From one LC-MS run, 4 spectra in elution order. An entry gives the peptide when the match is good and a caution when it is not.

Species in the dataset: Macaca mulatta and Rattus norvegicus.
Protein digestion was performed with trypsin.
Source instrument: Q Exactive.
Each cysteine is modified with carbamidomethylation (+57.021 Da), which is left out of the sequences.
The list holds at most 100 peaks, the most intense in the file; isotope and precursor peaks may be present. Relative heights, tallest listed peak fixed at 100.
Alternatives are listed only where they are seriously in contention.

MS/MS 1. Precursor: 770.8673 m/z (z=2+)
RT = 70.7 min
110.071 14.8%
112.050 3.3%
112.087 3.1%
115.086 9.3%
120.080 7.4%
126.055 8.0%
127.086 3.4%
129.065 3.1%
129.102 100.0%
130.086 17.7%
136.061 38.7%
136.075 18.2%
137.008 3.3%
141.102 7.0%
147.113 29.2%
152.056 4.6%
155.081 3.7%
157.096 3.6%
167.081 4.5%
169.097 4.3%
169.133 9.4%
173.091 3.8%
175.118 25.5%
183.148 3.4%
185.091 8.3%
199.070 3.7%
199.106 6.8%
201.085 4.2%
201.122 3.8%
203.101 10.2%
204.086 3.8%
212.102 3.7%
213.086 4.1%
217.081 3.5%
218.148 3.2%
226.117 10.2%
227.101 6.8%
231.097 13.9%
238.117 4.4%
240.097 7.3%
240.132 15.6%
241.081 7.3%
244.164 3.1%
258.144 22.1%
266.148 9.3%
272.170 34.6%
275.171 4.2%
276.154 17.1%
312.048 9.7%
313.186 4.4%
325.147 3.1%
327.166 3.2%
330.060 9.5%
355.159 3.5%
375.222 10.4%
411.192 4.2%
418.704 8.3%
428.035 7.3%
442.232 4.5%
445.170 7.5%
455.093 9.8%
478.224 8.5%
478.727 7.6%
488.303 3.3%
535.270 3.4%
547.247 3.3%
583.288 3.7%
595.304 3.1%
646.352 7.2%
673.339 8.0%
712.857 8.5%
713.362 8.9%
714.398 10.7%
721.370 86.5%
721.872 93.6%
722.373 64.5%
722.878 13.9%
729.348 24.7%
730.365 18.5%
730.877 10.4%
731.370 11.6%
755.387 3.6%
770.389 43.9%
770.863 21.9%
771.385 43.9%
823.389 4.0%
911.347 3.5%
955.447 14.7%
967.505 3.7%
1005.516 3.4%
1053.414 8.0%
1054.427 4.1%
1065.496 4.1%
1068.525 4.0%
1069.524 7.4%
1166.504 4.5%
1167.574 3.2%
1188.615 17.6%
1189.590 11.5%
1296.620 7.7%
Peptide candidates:
1) RSSSELS[Phospho]PEIVEK | 0.95
Interpreted peaks:
112.087  imm(R-NH3)
129.102  y1-H2O
130.086  y1-NH3
147.113  y1
258.144  y2-H2O
276.154  y2
375.222  y3
478.224  b9-H3PO4(2+)
478.727  b9-H3PO4(2+) M+1
488.303  y4
547.247  b5
714.398  y6
721.872  precursor-H3PO4(2+)
722.373  precursor-H3PO4(2+) M+1
722.878  precursor-H3PO4(2+) M+2
729.348  b7-H3PO4
770.863  precursor(2+)
955.447  b9-H3PO4
1053.414  b9
1068.525  b10-H3PO4
1166.504  b10
1296.620  b12-H3PO4

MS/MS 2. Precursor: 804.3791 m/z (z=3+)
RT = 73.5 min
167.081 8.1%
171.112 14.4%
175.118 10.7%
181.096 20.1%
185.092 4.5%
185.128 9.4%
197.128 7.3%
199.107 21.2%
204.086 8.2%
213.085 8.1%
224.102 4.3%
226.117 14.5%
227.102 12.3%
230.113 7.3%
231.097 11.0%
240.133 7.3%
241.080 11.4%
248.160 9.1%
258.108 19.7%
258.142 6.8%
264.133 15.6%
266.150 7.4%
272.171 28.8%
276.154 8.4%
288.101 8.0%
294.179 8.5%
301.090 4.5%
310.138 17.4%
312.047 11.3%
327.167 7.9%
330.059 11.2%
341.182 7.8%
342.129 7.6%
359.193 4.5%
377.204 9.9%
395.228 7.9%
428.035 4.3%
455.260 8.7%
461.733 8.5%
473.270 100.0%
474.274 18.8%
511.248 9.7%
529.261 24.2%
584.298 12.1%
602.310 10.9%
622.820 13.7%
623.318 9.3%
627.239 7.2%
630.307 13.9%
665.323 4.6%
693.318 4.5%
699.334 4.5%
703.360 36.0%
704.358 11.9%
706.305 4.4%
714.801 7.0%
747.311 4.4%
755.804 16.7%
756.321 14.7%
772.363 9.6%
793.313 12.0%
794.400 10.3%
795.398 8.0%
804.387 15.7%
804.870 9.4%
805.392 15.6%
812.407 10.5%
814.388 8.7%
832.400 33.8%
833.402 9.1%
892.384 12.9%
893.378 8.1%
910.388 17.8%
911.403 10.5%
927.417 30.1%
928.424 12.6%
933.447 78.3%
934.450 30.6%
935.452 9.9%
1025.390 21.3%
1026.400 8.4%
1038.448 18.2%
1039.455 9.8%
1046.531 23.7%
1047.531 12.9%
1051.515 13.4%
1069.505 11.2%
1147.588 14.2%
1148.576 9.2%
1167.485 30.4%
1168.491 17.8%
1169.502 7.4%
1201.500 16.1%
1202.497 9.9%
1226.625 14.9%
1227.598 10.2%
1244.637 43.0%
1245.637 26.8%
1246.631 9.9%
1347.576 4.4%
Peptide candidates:
1) KETST[Phospho]PSVQEPTLTETEPQTK | 0.45
2) KETS[Phospho]TPSVQEPTLTETEPQTK | 0.40
3) KET[Phospho]STPSVQEPTLTETEPQTK | 0.15
Localization is not certain.
Interpreted peaks (top candidate):
167.081  int PS-H2O
171.112  int PT-CO
181.096  int PT-H2O
185.092  int PS
199.107  int PT
213.085  int ET-H2O
226.117  int PQ
227.102  int EP
230.113  int QT
231.097  int ET
240.133  b2-H2O
248.160  y2
258.108  int QE
258.142  b2
327.167  int PQT
341.182  b3-H2O
359.193  b3
455.260  y4-H2O
473.270  y4
474.274  y4 M+1
529.261  b5-H3PO4
584.298  y5-H2O
602.310  y5
622.820  y11(2+)
623.318  y11(2+) M+1
627.239  b5
703.360  y6
704.358  y6 M+1
793.313  b7-H2O
812.407  b8-H3PO4
814.388  y7-H2O
832.400  y7
833.402  y7 M+1
892.384  b8-H2O
910.388  b8
933.447  y8
934.450  y8 M+1
935.452  y8 M+2
1038.448  b9
1039.455  b9 M+1
1046.531  y9
1047.531  y9 M+1
1069.505  b10-H3PO4
1147.588  y10
1167.485  b10
1168.491  b10 M+1
1169.502  b10 M+2
1226.625  y11-H2O
1227.598  y11-NH3
1244.637  y11
1245.637  y11 M+1
1246.631  y11 M+2
1347.576  b12-H2O

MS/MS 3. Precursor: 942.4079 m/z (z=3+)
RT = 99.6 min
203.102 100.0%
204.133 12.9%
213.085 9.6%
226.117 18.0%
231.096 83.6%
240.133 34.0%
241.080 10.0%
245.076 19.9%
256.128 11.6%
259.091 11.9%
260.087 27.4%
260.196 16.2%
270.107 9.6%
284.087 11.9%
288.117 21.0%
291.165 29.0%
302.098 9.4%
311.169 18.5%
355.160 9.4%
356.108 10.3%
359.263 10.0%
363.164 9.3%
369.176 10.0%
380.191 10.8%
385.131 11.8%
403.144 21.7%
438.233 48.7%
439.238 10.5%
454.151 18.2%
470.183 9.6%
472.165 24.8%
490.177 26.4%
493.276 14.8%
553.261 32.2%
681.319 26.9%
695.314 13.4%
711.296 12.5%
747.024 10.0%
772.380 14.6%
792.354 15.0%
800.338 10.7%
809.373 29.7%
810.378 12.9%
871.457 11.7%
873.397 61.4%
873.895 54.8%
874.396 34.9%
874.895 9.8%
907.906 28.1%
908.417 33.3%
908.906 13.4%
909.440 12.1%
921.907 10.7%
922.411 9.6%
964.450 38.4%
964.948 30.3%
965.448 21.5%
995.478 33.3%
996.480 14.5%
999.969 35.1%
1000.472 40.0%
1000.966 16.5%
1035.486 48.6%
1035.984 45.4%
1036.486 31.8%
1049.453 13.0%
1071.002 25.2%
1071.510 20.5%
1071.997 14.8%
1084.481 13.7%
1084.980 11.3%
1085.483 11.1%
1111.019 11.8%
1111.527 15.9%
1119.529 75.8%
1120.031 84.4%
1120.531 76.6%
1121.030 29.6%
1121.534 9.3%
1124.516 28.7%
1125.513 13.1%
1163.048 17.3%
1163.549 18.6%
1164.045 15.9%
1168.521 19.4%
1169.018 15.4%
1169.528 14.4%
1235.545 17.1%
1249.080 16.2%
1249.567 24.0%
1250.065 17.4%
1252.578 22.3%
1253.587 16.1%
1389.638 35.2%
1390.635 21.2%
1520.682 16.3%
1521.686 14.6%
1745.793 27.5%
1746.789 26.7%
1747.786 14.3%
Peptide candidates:
1) TEGDSPAAALS[Phospho]PQMHQESVQQDFSGK | 0.99
Interpreted peaks:
203.102  a2
204.133  y2
213.085  b2-H2O
226.117  int PQ
231.096  b2
240.133  int PAA
256.128  int SPA
260.087  int GDS
270.107  b3-H2O
284.087  int EGD-H2O
288.117  b3
291.165  y3
302.098  int EGD
311.169  int PAAA
385.131  b4-H2O
403.144  b4
438.233  y4
439.238  y4 M+1
472.165  b5-H2O
490.177  b5
553.261  y5
681.319  y6
695.314  y12(2+)
711.296  b8-H2O
792.354  y7-NH3
800.338  b9
809.373  y7
810.378  y7 M+1
873.397  y15(2+)
873.895  y15(2+) M+1
874.396  y15(2+) M+2
874.895  y15(2+) M+3
907.906  y16-H3PO4(2+)
964.450  y17-H3PO4(2+)
964.948  y17-H3PO4(2+) M+1
965.448  y17-H3PO4(2+) M+2
995.478  y9
996.480  y9 M+1
999.969  y18-H3PO4(2+)
1000.472  y18-H3PO4(2+) M+1
1000.966  y18-H3PO4(2+) M+2
1035.486  y19-H3PO4(2+)
1035.984  y19-H3PO4(2+) M+1
1036.486  y19-H3PO4(2+) M+2
1071.002  y20-H3PO4(2+)
1071.510  y20-H3PO4(2+) M+1
1084.481  y19(2+)
1084.980  y19(2+) M+1
1085.483  y19(2+) M+2
1119.529  y21-H3PO4(2+)
1120.031  y21-H3PO4(2+) M+1
1120.531  y21-H3PO4(2+) M+2
1121.030  y21-H3PO4(2+) M+3
1124.516  y10
1125.513  y10 M+1
1163.048  y22-H3PO4(2+)
1163.549  y22-H3PO4(2+) M+1
1164.045  y22-H3PO4(2+) M+2
1168.521  y21(2+)
1169.018  y21(2+) M+1
1169.528  y21(2+) M+2
1235.545  y11-NH3
1249.080  y24-H3PO4(2+)
1252.578  y11
1253.587  y11 M+1
1389.638  y12
1390.635  y12 M+1
1520.682  y13
1521.686  y13 M+1
1745.793  y15
1746.789  y15 M+1
1747.786  y15 M+2

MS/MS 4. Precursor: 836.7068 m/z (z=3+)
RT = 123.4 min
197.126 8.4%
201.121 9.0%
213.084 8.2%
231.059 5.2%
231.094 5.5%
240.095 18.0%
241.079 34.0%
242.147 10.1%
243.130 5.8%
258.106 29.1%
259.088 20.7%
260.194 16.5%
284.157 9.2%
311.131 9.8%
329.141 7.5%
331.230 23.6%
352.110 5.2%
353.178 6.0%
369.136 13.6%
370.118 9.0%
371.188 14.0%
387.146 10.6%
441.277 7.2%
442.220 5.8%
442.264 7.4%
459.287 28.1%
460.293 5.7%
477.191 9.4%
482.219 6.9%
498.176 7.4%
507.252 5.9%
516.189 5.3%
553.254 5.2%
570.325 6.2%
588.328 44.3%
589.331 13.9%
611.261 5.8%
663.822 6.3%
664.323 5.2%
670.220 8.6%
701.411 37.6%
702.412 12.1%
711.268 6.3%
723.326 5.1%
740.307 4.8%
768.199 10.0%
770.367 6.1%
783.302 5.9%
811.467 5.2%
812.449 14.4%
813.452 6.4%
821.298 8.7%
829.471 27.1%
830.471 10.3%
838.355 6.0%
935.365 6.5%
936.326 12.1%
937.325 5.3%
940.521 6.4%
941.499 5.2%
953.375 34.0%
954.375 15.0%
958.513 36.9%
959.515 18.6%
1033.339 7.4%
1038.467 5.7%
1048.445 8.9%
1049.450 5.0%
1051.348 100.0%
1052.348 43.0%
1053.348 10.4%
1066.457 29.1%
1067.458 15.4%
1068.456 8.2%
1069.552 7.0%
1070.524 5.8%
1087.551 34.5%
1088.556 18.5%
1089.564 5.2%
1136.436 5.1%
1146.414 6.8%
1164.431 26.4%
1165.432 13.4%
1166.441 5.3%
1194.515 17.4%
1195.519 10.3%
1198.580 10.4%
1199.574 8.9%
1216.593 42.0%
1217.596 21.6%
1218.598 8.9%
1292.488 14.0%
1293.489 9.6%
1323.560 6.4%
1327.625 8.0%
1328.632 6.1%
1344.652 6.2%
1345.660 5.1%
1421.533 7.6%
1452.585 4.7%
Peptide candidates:
1) VPSPGS[Phospho]SEDDLQEEEQLEQAIK | 0.50
2) VPSPGSS[Phospho]EDDLQEEEQLEQAIK | 0.25
3) VPS[Phospho]PGSSEDDLQEEEQLEQAIK | 0.20
Localization is not certain.
Interpreted peaks (top candidate):
197.126  b2
231.059  int DD
231.094  int EE-CO
240.095  int QE-H2O
241.079  int EE-H2O
242.147  int LQ
243.130  int LE
258.106  int QE
259.088  int EE
260.194  y2
284.157  b3
311.131  int EQA-H2O
329.141  int EQA
331.230  y3
353.178  int LQE-H2O
369.136  int QEE-H2O
371.188  int LQE
387.146  int QEE
441.277  y4-H2O
442.264  y4-NH3
459.287  y4
460.293  y4 M+1
507.252  b6-H3PO4
516.189  int QEEE
588.328  y5
589.331  y5 M+1
663.822  y11-H2O(2+)
664.323  y11-H2O(2+) M+1
701.411  y6
702.412  y6 M+1
723.326  b8-H3PO4
812.449  y7-NH3
813.452  y7-NH3 M+1
821.298  b8
829.471  y7
830.471  y7 M+1
838.355  b9-H3PO4
936.326  b9
937.325  b9 M+1
953.375  b10-H3PO4
954.375  b10-H3PO4 M+1
958.513  y8
959.515  y8 M+1
1033.339  b10-H2O
1051.348  b10
1052.348  b10 M+1
1053.348  b10 M+2
1066.457  b11-H3PO4
1067.458  b11-H3PO4 M+1
1068.456  b11-H3PO4 M+2
1070.524  y9-NH3
1087.551  y9
1088.556  y9 M+1
1089.564  y9 M+2
1136.436  a11
1146.414  b11-H2O
1164.431  b11
1165.432  b11 M+1
1166.441  b11 M+2
1194.515  b12-H3PO4
1195.519  b12-H3PO4 M+1
1198.580  y10-H2O
1199.574  y10-H2O M+1
1216.593  y10
1217.596  y10 M+1
1218.598  y10 M+2
1292.488  b12
1293.489  b12 M+1
1323.560  b13-H3PO4
1327.625  y11-NH3
1328.632  y11-NH3 M+1
1344.652  y11
1345.660  y11 M+1
1421.533  b13
1452.585  b14-H3PO4